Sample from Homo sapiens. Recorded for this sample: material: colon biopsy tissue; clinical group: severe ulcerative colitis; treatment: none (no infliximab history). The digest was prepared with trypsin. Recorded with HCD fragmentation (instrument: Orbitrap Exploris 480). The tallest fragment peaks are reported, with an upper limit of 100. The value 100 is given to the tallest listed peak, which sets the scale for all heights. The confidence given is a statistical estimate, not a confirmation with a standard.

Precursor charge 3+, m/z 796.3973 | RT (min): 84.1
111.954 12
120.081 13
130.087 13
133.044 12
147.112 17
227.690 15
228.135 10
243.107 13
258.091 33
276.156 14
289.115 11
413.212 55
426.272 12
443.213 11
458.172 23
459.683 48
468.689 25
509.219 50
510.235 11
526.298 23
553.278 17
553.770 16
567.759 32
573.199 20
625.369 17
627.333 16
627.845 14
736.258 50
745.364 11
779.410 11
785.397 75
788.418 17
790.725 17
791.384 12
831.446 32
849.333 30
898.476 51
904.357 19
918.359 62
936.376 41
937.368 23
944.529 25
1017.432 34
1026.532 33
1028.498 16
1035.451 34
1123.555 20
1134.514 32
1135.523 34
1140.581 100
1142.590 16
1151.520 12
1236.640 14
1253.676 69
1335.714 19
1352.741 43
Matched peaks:
130.087,y1-NH3
133.044,Imm-C(cam)
147.112,y1
228.135,LN internal
243.107,NQ internal
258.091,b2
276.156,y2
413.212,y3
426.272,VVLN internal
458.172,b4
526.298,y4
573.199,b5
625.369,y5
627.333,y10++
736.258,b6
785.397,y6
790.725,parent-NH3+++
849.333,b7
898.476,y7
918.359,b8-H2O
936.376,b8
1017.432,b9-H2O
1026.532,y8
1035.451,b9
1123.555,y9-NH3
1134.514,b10
1135.523,b10 isotope
1140.581,y9
1236.640,y10-NH3
1253.676,y10
1335.714,y11-NH3
1352.741,y11
Hits: {"PC(+57.02)AEDYLSVVLNQLC(+57.02)VLHEK": 0.99}
Formula: C104H167N27O33S2
Theoretical neutral mass: 2386.1661 Da
Matched intensity: 69%
Cleavages seen: 17 of 19
Specificity: one end was not made by the enzyme
Stretches of unproven order: P1-C2, A3-E4